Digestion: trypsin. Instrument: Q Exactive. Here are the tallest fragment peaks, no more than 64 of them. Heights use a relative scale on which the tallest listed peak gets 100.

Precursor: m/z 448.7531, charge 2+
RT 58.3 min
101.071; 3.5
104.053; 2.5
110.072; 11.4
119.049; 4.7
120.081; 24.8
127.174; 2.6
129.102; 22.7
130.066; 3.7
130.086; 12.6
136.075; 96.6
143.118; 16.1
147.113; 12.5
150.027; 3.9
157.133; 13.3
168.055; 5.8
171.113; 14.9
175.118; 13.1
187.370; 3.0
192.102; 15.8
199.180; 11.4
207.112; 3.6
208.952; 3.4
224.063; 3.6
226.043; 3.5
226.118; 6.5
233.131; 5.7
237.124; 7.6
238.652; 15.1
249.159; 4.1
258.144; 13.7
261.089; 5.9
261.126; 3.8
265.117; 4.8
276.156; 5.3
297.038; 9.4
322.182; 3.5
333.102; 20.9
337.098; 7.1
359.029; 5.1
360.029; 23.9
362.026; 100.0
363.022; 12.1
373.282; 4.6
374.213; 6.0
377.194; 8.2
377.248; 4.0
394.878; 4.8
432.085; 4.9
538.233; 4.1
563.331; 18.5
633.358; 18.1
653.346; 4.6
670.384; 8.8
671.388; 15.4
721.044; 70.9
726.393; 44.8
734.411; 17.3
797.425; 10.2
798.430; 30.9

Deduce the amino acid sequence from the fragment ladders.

Since the precursor at m/z 448.7531 has charge 2+, its neutral mass is 895.492 Da.

The y ladder begins at 19.018 (water plus a proton) and is read from the C-terminus:
y1 175.118: +156.100 = R
y2 322.182: +147.064 = F
y4 563.331: +241.149 = possibly L/I + Q (order not shown)
y5 726.393: +163.062 = Y
y6 797.425: +71.032 = A
Gap between the last y ion and the whole peptide (MH+): 99.07 = V

Combined: VAY[241.149 Da]FR. These steps give only the mass of each gap.

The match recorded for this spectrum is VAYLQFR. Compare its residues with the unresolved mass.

LQ accounts for the 241.149 gap (calc. 241.143).
Calculated mass 895.492 Da; observed 895.492 Da.

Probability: 95%
What each peak is: 101.071: imm(Q) | 120.081: imm(F) | 136.075: imm(Y) | 143.118: a2+ | 171.113: b2+ | 175.118: y1+ | 322.182: y2+ | 563.331: y4+ | 726.393: y5+ | 797.425: y6+